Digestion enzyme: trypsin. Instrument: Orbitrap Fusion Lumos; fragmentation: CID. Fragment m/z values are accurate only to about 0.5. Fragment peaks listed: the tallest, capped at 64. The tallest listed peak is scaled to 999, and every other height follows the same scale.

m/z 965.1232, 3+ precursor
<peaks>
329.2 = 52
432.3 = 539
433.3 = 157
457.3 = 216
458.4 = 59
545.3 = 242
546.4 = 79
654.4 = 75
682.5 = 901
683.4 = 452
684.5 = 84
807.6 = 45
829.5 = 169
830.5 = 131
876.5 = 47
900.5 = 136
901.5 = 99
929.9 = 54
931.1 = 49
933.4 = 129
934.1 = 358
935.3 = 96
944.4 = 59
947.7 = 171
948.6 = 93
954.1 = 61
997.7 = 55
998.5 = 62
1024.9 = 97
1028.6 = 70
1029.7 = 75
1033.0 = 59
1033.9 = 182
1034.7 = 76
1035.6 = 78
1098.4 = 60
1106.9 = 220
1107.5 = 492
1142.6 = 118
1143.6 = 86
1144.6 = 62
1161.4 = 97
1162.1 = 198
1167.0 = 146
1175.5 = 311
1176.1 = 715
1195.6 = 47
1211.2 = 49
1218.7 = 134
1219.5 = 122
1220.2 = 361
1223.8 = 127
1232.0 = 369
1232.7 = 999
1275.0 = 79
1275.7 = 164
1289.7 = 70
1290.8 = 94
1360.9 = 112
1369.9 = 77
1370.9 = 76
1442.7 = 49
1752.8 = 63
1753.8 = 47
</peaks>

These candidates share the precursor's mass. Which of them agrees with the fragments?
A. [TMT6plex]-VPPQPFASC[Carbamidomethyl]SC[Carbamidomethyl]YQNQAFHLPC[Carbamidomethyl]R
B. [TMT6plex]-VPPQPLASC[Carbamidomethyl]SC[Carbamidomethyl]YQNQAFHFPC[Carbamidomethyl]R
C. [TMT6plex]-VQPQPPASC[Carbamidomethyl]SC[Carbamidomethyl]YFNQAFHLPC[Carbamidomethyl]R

C - [TMT6plex]-VQPQPPASC[Carbamidomethyl]SC[Carbamidomethyl]YFNQAFHLPC[Carbamidomethyl]R. Ion types: b and y; matched: 10 for A, 5 for B and 18 for C.

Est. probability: 0.99
Annotated peaks: y3 +PC[Carbamidomethyl]R 432.3 | y4 +L 545.3 | y6 +FH 829.5 | y7 +A 900.5 | y8 +Q 1028.6 | y9 +N 1142.6 | y10 +F 1289.7 | b1 +[TMT6plex]-V 329.2 | b2 +Q 457.3 | b7 947.7 | b8 +S 1034.7 | b14^2+ 933.4 | b15^2+ +Q 997.7 | b16^2+ +A 1033.0 | b18^2+ +FH 1175.5 | b19^2+ +L 1232.0 | a4 654.4 | b4 or y5 682.5 | b17^2+ or y18^2+ 1106.9 | y3 isotope 433.3 | b2 isotope 458.4 | y4 isotope 546.4 | y7 isotope 901.5 | b7 isotope 948.6 | y9 isotope 1143.6